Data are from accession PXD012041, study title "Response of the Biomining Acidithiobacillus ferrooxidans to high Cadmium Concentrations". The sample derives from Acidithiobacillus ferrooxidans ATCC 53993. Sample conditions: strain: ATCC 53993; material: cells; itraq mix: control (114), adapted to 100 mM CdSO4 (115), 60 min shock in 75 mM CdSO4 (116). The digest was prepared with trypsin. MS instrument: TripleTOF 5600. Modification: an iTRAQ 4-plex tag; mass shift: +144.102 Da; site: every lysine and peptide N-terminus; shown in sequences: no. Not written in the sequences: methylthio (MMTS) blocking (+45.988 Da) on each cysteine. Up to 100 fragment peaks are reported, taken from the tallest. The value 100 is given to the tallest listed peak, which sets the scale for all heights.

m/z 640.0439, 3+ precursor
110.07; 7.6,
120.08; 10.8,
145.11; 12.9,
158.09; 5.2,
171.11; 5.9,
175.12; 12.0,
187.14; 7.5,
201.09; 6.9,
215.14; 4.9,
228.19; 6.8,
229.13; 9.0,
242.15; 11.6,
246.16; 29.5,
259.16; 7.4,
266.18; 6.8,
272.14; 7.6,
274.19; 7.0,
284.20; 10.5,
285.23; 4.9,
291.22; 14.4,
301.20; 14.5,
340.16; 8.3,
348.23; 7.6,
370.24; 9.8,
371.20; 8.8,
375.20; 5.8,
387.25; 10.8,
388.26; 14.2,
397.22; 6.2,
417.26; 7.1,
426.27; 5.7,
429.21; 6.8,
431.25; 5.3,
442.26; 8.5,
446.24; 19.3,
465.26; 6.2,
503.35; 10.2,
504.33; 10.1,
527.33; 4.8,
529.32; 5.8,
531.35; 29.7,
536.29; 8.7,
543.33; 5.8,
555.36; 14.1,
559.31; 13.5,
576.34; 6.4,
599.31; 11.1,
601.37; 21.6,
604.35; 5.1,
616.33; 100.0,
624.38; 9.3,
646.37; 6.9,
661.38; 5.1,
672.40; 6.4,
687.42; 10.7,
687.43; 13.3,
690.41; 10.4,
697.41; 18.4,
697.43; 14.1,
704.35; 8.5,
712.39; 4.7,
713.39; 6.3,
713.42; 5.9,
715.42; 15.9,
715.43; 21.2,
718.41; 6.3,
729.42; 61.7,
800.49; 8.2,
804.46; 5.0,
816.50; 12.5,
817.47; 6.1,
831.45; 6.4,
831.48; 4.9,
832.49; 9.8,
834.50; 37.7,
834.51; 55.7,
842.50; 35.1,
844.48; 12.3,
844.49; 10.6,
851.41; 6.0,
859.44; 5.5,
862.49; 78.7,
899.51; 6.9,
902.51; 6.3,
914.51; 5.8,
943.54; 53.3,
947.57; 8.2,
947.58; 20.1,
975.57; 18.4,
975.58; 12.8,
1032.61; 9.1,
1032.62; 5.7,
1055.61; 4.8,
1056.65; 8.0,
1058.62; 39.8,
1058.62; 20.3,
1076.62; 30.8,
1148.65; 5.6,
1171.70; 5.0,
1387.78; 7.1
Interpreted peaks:
* 175.12 = y(1)
* 246.16 = y(2)
* 375.20 = y(3)
* 446.24 = y(4)
* 559.31 = y(5)
* 616.33 = y(6)
* 729.42 = y(7)
* 842.50 = y(8)
* 943.54 = y(9)
* 1056.65 = y(10)
* 1387.78 = y(13)
* 259.16 = b(1)
* 531.35 = b(2)
* 266.18 = b(2)^2
* 715.43 = b(4)
* 862.49 = b(5)
* 975.58 = b(6)
* 1076.62 = b(7)
* 158.09 = y(1)-NH3
* 229.13 = y(2)-NH3
* 429.21 = y(4)-NH3
* 599.31 = y(6)-NH3
* 712.39 = y(7)-NH3
* 697.43 = b(4)-H2O
* 844.49 = b(5)-H2O
* 1058.62 = b(7)-H2O
* 1171.70 = b(8)-H2O
* 503.35 = a(2)
* 687.43 = a(4)
* 834.50 = a(5)
* 947.58 = a(6)
* 201.09 = internal-AE
* 284.20 = internal-LLG
* 120.08 = imm. F
Likeliest peptide: NKPSFITLLGLAEAR (0.99)
Formula: C82[13C]6H148N22[15N]2O23; Calculated mass: 1917.1291 Da; Precursor error: -10.0 ppm; From protein: Geranyl transferase (DN052_15875, A0A2W1K083); Protein positions: 256-270; Measured neutral mass: 1917.110 Da; Order taken from the database: P3-S4